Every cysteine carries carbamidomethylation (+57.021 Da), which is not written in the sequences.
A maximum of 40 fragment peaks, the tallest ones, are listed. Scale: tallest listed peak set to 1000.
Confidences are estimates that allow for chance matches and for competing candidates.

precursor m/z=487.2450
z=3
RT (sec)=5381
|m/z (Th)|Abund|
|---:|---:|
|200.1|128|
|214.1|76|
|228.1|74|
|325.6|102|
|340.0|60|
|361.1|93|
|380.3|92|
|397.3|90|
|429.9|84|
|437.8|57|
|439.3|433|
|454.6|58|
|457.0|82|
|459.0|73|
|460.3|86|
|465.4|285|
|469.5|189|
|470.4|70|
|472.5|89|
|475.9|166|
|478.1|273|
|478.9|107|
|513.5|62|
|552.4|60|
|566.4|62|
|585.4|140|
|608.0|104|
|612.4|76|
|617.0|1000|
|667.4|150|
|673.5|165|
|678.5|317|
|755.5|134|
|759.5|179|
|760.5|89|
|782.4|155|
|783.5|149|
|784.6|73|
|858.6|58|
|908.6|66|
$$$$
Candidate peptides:
1) NIRFFDDIYEK (confident)
Mods: none
Chemical formula: C68H98N16O20
Monoisotopic mass: 1458.7143 Da
Matched intensity: 55%
Bond coverage: 7 of 10
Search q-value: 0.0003
Protein match: Uncharacterized protein YabN (yabN, P37556)
Location: 51-61
Taxon: Bacillus subtilis
Observed mass: 1458.713 Da
Residues whose order the peaks leave open: R3-F4, Y9-K11
Peak labels:
| m/z | ion |
|---|---|
| 200.1 | a2 |
| 228.1 | b2 |
| 340.0 | b5++ |
| 397.3 | b6++ |
| 439.3 | y3 |
| 454.6 | b7++ |
| 465.4 | y7++ |
| 513.5 | b4-H2O |
| 552.4 | y4 |
| 608.0 | y9-H2O++ |
| 617.0 | y9++ |
| 667.4 | y5 |
| 673.5 | y10++ |
| 678.5 | b5 |
| 782.4 | y6 |
| 908.6 | b7 |

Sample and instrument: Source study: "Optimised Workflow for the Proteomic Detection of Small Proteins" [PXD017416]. Organism: Bacillus subtilis subsp. subtilis str. 168. Sample details: strain: 168 trp+; material: cells; extract: Lys-C digest; method: LTQ Orbitrap Elite, CID. Fragmented using CID. Fragments were measured at unit resolution, so match them within 0.5 m/z.